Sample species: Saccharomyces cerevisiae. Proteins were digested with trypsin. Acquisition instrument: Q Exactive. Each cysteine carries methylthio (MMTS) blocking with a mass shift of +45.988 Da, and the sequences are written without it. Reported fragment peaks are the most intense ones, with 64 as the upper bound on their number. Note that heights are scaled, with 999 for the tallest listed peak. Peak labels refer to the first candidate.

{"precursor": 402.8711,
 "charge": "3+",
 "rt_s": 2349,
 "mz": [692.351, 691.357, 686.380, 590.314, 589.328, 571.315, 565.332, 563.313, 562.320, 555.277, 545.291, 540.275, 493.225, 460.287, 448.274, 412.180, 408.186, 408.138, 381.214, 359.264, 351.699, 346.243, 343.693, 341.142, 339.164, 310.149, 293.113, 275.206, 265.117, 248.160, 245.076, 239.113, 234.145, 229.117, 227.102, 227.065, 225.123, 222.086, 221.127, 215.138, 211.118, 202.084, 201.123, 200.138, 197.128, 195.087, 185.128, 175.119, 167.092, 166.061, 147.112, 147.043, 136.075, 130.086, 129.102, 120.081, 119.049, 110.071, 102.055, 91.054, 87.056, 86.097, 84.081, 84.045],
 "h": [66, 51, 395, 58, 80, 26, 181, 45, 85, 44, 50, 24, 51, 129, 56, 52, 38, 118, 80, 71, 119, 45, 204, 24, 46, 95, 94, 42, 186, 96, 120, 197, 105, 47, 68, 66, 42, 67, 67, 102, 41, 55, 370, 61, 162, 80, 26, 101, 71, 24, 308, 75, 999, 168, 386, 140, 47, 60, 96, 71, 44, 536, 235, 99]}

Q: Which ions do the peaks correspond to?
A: 147.112 y1 +K, 275.206 y2 +K, 346.243 y3 +A, 460.287 y4 +N, 589.328 y5 +E, 686.380 y6 +P, 343.693 y6 2+, 293.113 b2 +YE, 408.138 b3 +D, 129.102 y1-H2O, 130.086 y1-NH3, 571.315 y5-H2O, 265.117 a2, 200.138 internal-AK, 201.123 internal-DL-CO, 227.065 internal-ED-H2O, 227.102 internal-PE, 229.117 internal-DL, 245.076 internal-ED, 341.142 internal-PEN, 412.180 internal-PENA, 540.275 internal-PENAK, 84.045 imm(E-H2O), 84.081 imm(K-NH3), 86.097 imm(L/I), 87.056 imm(N), 102.055 imm(E), 136.075 imm(Y)

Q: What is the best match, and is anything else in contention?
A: YEDLPENAKK
Match probability: 0.99

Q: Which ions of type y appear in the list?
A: y1, y2, y3, y4, y5 and y6.

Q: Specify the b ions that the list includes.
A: b2 and b3.

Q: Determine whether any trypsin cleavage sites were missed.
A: 1, on the C-terminal side of K9.

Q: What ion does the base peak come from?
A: The signal at m/z 136.075 corresponds to imm(Y), namely the immonium ion of tyrosine.